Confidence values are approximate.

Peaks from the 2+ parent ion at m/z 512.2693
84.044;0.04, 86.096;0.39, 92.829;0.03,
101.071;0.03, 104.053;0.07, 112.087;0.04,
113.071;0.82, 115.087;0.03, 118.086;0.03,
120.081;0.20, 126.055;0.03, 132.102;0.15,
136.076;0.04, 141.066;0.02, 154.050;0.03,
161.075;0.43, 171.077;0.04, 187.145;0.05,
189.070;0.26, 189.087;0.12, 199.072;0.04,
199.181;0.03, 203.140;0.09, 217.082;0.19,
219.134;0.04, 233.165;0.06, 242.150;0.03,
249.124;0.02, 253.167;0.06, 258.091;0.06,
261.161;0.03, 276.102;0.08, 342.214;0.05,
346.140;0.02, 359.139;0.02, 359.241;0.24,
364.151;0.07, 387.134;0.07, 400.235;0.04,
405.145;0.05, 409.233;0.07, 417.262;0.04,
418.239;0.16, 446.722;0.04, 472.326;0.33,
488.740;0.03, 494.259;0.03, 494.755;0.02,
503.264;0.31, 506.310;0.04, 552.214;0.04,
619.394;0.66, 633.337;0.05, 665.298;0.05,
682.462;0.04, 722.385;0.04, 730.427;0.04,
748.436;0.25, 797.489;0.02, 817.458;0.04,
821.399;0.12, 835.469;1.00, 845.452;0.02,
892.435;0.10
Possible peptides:
- GMSEFLRAL: 99%
Calculated monoisotopic mass: 1022.5219 Da; Mass error: +2.1 ppm; Explained intensity: 78%; Precursor neutral mass: 1022.524 Da; Residues whose order the peaks leave open: G1-M2
Marked peaks:
  835.469 y7
  619.394 y5
  161.075 a2
  86.096 immonium L/I
  472.326 y4
  503.264 prec-H2O²⁺
  189.070 b2
  748.436 y6
  359.241 y3
  120.081 immonium F
  217.082 int(SE)
  418.239 y7²⁺
  132.102 y1
  821.399 b7
  189.087 int(SE-CO)
  892.435 b8
  203.140 y2
  276.102 b3
  409.233 y7-H2O²⁺
  387.134 b4-H2O
  104.053 immonium M
  364.151 int(SEF)
  233.165 int(FL-CO)
  258.091 b3-H2O
  405.145 b4
  342.214 y3-NH3
  665.298 b6
  817.458 y7-H2O
  199.072 int(SE-H2O)
  446.722 b8²⁺
  84.044 immonium E-H2O
  730.427 y6-H2O
  112.087 immonium R-NH3
  552.214 b5
  417.262 int(FLR)
  261.161 int(FL)
  346.140 int(SEF-H2O)

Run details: The sample originates from Homo sapiens. Recorded for this sample: run type: fraction series; strain: SK-N-MC expressing HLA-A*02:01; material: cells; health: Ewing sarcoma; treatment: interferon gamma; dose: 100 IU/mL; time: 24 h; extract: HLA class I peptides (bb7.2 immunoprecipitation); fraction: 4. The peptides were analyzed without enzymatic digestion. These are HCD spectra acquired on Orbitrap Fusion.